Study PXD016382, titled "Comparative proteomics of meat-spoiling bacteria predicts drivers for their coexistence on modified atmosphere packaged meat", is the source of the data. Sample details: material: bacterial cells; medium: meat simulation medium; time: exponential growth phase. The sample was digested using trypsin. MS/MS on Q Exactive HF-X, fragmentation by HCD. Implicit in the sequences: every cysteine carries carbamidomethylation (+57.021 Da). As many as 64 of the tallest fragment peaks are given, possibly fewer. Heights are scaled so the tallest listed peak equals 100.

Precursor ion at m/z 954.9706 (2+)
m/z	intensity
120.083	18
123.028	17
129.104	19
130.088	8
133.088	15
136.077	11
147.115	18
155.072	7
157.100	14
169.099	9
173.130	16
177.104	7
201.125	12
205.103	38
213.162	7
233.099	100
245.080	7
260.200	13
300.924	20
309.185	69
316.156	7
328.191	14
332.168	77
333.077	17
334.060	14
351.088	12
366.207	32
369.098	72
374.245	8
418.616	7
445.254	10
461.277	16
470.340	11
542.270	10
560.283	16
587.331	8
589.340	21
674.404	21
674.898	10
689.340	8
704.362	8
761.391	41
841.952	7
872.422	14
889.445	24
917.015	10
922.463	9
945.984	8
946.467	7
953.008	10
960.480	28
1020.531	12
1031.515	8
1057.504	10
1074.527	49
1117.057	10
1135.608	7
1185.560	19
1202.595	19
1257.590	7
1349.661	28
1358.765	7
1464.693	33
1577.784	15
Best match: TMVLDFQNAQGDQSNLK
Probability correct: 99%
Formula: C80H129N23O29S
Calculated mass: 1907.9047 Da
Precursor mass error: +11.5 ppm
Matched intensity: 58%
Cleavages seen: 15 of 16
Organism: Carnobacterium maltaromaticum
Precursor neutral mass: 1907.927 Da
Stretches of unproven order: T1-M2
Fragment ions: {"120.083": "imm. F", "129.104": "y1-H2O", "130.088": "y1-NH3", "147.115": "y1", "205.103": "a2", "213.162": "internal-VL", "233.099": "b2", "260.200": "y2", "328.191": "internal-VLD", "332.168": "b3", "374.245": "y3", "445.254": "b4", "461.277": "y4", "542.270": "b5-H2O", "560.283": "b5", "589.340": "y5", "689.340": "b6-H2O", "704.362": "y6", "761.391": "y7", "872.422": "y8-NH3", "889.445": "y8", "946.467": "prec-NH3^2", "960.480": "y9", "1057.504": "y10-NH3", "1074.527": "y10", "1185.560": "y11-NH3", "1202.595": "y11", "1349.661": "y12", "1464.693": "y13", "1577.784": "y14"}